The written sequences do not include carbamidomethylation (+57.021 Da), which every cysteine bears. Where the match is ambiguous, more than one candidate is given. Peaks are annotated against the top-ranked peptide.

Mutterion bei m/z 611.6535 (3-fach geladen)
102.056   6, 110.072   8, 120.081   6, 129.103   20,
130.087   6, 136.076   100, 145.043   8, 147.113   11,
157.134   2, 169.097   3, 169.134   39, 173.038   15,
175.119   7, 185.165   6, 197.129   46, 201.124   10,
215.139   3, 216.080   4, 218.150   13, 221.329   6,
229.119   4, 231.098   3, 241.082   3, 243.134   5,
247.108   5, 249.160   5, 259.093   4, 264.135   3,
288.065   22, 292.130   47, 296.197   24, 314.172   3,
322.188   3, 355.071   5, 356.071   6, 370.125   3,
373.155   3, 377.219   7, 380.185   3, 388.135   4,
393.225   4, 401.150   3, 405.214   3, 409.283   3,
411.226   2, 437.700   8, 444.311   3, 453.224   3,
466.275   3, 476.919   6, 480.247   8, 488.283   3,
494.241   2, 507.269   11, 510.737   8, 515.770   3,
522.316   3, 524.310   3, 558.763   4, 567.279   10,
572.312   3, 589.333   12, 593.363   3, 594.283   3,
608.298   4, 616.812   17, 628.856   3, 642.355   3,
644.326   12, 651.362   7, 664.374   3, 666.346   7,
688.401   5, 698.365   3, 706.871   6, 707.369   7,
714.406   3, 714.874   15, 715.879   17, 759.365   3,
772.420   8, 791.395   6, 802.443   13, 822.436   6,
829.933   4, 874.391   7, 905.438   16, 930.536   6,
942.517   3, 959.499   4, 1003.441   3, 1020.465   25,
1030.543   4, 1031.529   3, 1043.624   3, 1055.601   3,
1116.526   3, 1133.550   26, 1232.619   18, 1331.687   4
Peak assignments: y1 at 175.119, y2 at 322.188, y3 at 393.225, y4 at 507.269, y5 at 644.326, y6 at 791.395, y7 at 905.438, y7^2+ at 453.224, y8 at 1020.465, y8^2+ at 510.737, y9 at 1133.550, y9^2+ at 567.279, y10 at 1232.619, y10^2+ at 616.812, y11 at 1331.687, y11^2+ at 666.346, y12^2+ at 714.874, b3 at 292.130, b4 at 405.214, y8-NH3 at 1003.441, y9-NH3 at 1116.526, y9-NH3^2+ at 558.763, y10-NH3^2+ at 608.298, a3 at 264.135, a4 at 377.219, int PV-CO at 169.134, int PV at 197.129, int ID-CO at 201.124, int ID at 229.119, int PVV at 296.197, int LPVV at 409.283, int PVVID at 524.310, imm(H) at 110.072, imm(F) at 120.081, imm(Y) at 136.076
Ranking: {"AGYLPVVIDNFHNAFR": "99%"}
Modifications: none
Error: +0.9 ppm
Cleavages seen: 13 of 15
Residues the ladder does not order: A1-Y3

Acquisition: Organism of origin: Homo sapiens. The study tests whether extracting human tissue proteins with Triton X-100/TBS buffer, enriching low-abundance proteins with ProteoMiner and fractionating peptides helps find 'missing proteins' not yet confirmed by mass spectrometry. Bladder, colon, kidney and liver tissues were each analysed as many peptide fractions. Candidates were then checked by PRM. Experimental condition: material: kidney tissue; method: LC-MS/MS, Q Exactive HF. MS/MS fragmentation: HCD.